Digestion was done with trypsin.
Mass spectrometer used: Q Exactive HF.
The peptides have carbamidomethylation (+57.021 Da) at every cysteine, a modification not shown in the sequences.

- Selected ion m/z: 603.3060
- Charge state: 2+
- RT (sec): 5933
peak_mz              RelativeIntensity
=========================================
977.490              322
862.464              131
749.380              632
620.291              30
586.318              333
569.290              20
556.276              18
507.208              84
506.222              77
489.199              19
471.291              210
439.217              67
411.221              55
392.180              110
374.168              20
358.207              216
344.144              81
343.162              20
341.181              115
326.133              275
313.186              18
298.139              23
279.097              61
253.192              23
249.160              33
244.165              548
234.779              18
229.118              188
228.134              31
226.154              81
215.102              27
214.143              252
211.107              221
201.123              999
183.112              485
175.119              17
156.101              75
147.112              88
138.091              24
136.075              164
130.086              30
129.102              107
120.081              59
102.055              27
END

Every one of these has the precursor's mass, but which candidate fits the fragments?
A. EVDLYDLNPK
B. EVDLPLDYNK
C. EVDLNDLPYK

EVDLYDLNPK, listed as A.

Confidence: near certain, 99%
Interpreted peaks:
m/z 102.06: a1
m/z 129.10: y1-H2O
m/z 130.09: y1-NH3
m/z 136.08: imm Y
m/z 147.11: y1
m/z 201.12: a2
m/z 211.11: b2-H2O
m/z 215.10: internal-VD
m/z 226.15: y2-H2O
m/z 228.13: internal-LN
m/z 229.12: b2
m/z 244.17: y2
m/z 279.10: internal-YD
m/z 326.13: b3-H2O
m/z 341.18: y3-NH3
m/z 343.16: internal-DLN
m/z 344.14: b3
m/z 358.21: y3
m/z 392.18: internal-DLY
m/z 439.22: b4-H2O
m/z 471.29: y4
m/z 506.22: internal-YDLN
m/z 507.21: internal-DLYD
m/z 569.29: y5-NH3
m/z 586.32: y5
m/z 620.29: b5
m/z 749.38: y6
m/z 862.46: y7
m/z 977.49: y8